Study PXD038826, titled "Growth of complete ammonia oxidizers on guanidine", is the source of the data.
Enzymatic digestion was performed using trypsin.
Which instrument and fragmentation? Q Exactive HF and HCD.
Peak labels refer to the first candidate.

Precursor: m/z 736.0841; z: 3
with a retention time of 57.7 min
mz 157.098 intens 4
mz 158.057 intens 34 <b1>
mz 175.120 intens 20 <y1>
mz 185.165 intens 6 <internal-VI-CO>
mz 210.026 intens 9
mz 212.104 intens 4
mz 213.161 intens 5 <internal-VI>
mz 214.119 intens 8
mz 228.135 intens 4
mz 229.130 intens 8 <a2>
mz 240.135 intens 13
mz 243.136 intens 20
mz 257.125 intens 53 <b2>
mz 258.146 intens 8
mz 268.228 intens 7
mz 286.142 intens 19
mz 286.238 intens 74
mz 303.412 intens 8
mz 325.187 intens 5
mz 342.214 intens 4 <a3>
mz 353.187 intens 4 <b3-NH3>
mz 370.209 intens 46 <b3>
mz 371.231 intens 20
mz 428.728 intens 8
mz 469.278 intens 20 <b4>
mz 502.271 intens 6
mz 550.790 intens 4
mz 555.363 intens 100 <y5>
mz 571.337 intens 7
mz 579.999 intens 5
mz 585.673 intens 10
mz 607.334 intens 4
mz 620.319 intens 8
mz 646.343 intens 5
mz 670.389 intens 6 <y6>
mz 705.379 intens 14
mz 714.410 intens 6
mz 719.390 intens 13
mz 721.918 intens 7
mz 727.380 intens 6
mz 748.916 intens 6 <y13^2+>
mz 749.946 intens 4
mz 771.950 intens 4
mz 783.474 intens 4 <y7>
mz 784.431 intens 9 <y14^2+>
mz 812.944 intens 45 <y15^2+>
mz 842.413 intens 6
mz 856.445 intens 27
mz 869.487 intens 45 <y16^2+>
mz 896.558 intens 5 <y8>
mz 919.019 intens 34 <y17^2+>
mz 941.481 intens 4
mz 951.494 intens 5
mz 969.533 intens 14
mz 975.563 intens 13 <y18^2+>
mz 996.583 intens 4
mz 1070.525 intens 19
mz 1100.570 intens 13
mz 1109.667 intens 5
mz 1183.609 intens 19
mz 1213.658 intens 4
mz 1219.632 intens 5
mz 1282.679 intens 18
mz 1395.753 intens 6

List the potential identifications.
{"[+43.0058]-NVIVIGASNRQDLIDPAVLR": "90%"}

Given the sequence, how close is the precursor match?
Calc. m/z 736.0816, error +3.4 ppm.

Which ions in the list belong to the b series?
b1, b2, b3 and b4.